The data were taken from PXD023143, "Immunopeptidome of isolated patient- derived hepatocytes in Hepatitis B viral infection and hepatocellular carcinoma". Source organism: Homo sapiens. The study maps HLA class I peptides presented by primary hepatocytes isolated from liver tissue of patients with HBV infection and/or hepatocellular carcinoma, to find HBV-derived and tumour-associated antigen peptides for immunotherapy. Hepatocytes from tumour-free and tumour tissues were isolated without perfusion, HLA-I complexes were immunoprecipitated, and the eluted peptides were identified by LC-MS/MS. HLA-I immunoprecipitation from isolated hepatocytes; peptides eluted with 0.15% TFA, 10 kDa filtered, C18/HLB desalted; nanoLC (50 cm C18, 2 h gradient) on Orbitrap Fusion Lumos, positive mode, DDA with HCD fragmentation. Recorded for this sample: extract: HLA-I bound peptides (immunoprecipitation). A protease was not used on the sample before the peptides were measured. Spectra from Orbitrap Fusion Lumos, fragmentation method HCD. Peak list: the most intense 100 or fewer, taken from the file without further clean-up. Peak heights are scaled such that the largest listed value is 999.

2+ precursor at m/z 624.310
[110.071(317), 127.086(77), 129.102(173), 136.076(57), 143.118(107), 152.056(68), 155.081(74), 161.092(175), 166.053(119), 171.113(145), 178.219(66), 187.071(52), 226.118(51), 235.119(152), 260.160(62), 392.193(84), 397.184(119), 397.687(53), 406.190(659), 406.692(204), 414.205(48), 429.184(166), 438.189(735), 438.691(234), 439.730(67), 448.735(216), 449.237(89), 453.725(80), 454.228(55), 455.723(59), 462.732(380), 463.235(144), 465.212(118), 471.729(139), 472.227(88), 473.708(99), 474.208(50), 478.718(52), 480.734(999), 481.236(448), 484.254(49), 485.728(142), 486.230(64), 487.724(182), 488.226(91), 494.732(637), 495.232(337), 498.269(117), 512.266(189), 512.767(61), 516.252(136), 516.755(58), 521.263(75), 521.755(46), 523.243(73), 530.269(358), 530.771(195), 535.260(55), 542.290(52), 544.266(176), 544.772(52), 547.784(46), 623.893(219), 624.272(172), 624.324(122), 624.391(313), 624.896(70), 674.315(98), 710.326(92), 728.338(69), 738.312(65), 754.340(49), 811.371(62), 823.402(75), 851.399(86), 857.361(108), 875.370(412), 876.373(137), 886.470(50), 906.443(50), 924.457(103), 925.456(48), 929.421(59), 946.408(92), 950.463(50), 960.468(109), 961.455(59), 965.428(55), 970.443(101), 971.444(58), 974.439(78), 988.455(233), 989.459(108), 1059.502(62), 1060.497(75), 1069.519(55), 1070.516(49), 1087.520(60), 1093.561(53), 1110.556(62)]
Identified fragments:
| m/z | ion |
|---|---|
| 161.092 | y2+ |
| 260.160 | y3+ |
| 1110.556 | y10+ |
| 235.119 | b2+ |
| 728.338 | b6+ |
| 875.370 | b7+ |
| 438.189 | b7++ |
| 988.455 | b8+ |
| 494.732 | b8++ |
| 1087.520 | b9+ |
| 544.266 | b9++ |
| 710.326 | b6-H2O+ |
| 811.371 | b7-CH4SO+ |
| 857.361 | b7-H2O+ |
| 429.184 | b7-H2O++ |
| 924.457 | b8-CH4SO+ |
| 970.443 | b8-H2O+ |
| 485.728 | b8-H2O++ |
| 1069.519 | b9-H2O+ |
| 535.260 | b9-H2O++ |
| 738.312 | internal PKYSDM(ox) |
| 110.071 | immonium H |
| 136.076 | immonium Y |
| 438.691 | b7++ 13C |
| 486.230 | b8-H2O++ 13C |
| 495.232 | b8++ 13C |
| 544.772 | b9++ 13C |
| 876.373 | b7+ 13C |
| 925.456 | b8-CH4SO+ 13C |
| 971.444 | b8-H2O+ 13C |
| 989.459 | b8+ 13C |
| 1070.516 | b9-H2O+ 13C |
Matches:
1. HPKYSDM(ox)IVAA, almost certain
Molecular formula: C55H86N14O17S; Theoretical neutral mass: 1246.6016 Da; Backbone bonds with an ion: 6 of 10; Protein: Histone H1.0 (H1-0, P07305); Observed mass: 1246.605 Da; Residues the ladder does not order: K3-D6